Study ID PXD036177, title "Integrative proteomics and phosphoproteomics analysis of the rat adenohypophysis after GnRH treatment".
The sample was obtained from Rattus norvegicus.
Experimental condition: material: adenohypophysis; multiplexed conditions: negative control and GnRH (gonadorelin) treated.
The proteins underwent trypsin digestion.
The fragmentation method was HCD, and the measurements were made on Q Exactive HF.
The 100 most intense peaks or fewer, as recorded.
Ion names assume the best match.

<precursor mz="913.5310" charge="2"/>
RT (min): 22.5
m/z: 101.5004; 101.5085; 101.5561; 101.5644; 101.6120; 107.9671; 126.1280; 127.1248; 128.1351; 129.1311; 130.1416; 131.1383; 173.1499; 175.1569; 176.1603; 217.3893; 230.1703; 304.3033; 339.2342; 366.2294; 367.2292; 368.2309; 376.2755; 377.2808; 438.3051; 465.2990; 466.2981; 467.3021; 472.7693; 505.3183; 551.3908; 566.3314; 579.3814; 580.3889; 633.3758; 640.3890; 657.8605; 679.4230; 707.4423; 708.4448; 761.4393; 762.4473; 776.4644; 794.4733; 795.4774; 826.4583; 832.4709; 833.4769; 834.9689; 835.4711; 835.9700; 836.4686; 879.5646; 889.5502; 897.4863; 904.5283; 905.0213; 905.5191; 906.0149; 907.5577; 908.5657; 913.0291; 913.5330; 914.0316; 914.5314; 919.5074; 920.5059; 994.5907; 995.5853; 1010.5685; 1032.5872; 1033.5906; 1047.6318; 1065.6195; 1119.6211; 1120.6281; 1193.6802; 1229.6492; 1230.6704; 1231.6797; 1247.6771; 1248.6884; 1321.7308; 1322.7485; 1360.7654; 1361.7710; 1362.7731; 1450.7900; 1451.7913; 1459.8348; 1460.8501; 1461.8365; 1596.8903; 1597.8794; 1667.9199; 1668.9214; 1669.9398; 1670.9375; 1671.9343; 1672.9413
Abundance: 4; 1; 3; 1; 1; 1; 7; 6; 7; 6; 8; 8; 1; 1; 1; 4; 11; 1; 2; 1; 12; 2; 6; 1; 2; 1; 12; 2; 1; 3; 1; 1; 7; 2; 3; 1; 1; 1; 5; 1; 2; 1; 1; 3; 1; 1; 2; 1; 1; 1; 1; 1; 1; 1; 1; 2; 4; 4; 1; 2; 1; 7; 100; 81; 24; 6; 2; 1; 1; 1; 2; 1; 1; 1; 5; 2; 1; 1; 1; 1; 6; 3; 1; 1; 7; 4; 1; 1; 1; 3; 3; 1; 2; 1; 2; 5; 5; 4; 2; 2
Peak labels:
376.28 y1
505.32 y2
633.38 y3
761.44 y4
832.47 y5
919.51 y6
1032.59 y7
1119.62 y8
1247.68 y9
1360.77 y10
1459.83 y11
367.23 b1
466.30 b2
579.38 b3
707.44 b4
794.47 b5
907.56 b6
994.59 b7
1065.62 b8
1193.68 b9
1321.73 b10
1450.79 b11
776.46 b5-H2O
889.55 b6-H2O
339.23 a1
438.31 a2
551.39 a3
879.56 a6
904.53 precursor-H2O 2+
905.02 precursor-NH3 2+
913.53 precursor 2+
230.17 whole tag
126.13 tag reporter
127.12 tag reporter
128.14 tag reporter
129.13 tag reporter
130.14 tag reporter
131.14 tag reporter
368.23 b1 isotope
377.28 y1 isotope
467.30 b2 isotope
580.39 b3 isotope
708.44 b4 isotope
762.45 y4 isotope
795.48 b5 isotope
833.48 y5 isotope
905.52 precursor-NH3 2+ isotope
906.01 precursor-NH3 2+ 2nd isotope
908.57 b6 isotope
914.03 precursor 2+ isotope
914.53 precursor 2+ 2nd isotope
920.51 y6 isotope
995.59 b7 isotope
1033.59 y7 isotope
1120.63 y8 isotope
1248.69 y9 isotope
1361.77 y10 isotope
1362.77 y10 2nd isotope
1451.79 b11 isotope
1460.85 y11 isotope
Call: [TMT6plex]-HVIQSISAQQEK[TMT6plex] (99%)
Modified residues: a TMT 6/10/11-plex tag on the N-terminus and a TMT 6/10/11-plex tag on K12
Formula: C74[13C]8H138N20[15N]2O24
Monoisotopic mass: 1825.0463 Da
Share of listed intensity explained: 87%
Bonds covered: 11 of 11
Neutral mass: 1825.047 Da
Order not fixed by the main ion series: none